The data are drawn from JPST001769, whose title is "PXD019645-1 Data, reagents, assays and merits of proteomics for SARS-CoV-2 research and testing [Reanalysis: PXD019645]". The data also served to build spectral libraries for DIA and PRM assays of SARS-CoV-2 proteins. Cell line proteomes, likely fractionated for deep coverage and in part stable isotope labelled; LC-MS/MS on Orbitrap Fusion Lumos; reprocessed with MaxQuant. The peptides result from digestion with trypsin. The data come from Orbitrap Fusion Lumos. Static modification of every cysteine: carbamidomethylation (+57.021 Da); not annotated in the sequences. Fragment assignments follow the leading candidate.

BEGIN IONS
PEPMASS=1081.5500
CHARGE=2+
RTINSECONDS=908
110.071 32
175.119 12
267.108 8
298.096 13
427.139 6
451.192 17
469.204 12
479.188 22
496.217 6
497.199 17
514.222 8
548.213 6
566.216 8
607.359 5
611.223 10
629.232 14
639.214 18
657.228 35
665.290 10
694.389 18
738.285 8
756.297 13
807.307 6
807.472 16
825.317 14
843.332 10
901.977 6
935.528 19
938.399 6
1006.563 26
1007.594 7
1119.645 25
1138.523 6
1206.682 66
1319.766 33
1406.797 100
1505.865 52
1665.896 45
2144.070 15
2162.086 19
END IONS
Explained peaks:
175.119  y1
607.359  y5
694.389  y6
807.472  y7
935.528  y8
1006.563  y9
1119.645  y10
1206.682  y11
1319.766  y12
1406.797  y13
1505.865  y14
1665.896  y15
901.977  y16++
497.199  b4
657.228  b5
756.297  b6
843.332  b7
479.188  b4-H2O
639.214  b5-H2O
738.285  b6-H2O
825.317  b7-H2O
938.399  b8-H2O
1138.523  b10-H2O
469.204  a4
629.232  a5
2162.086  prec
267.108  int(EH)
298.096  int(HC)
427.139  int(EHC)
110.071  imm H
Plausible peptides:
  ETEHCVSLSLAQLSATIFR 0.99
PTMs: only the fixed ones | Calculated mass: 2161.0838 Da | Error: +0.8 ppm | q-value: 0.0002 | Measured neutral mass: 2161.085 Da